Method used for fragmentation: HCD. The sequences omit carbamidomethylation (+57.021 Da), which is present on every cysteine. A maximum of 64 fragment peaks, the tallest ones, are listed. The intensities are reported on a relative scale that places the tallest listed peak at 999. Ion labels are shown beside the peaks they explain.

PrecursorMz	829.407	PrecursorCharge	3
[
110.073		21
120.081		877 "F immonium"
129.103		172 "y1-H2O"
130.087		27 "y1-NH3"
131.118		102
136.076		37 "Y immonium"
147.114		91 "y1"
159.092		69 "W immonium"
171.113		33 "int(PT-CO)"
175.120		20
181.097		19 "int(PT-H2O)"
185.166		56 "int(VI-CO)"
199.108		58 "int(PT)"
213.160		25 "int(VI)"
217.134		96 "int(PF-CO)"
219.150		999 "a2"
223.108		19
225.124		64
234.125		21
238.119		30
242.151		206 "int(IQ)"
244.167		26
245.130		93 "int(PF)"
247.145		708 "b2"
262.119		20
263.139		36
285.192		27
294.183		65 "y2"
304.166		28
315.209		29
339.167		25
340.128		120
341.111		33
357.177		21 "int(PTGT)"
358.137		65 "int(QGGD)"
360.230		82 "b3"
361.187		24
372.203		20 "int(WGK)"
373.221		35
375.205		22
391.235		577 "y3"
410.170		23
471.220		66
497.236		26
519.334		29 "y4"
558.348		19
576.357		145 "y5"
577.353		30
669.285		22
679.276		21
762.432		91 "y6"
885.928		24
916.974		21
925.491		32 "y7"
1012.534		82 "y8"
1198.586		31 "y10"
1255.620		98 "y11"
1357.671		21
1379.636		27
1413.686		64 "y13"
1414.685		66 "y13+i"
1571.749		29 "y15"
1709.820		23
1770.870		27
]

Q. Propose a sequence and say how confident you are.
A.
#1 FVIQGGDPTGTGTGGESYWGKPFK 0.99

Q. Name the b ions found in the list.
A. b2 and b3.

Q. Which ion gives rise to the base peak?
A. m/z 219.150 corresponds to a2, i.e. the first 2 residues (FV), charge 1+, minus CO.

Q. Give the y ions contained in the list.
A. y1, y2, y3, y4, y5, y6, y7, y8, y10, y11, y13 and y15.

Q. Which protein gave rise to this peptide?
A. RING-type E3 ubiquitin-protein ligase PPIL2 (PPIL2, Q13356), residues 328 to 351.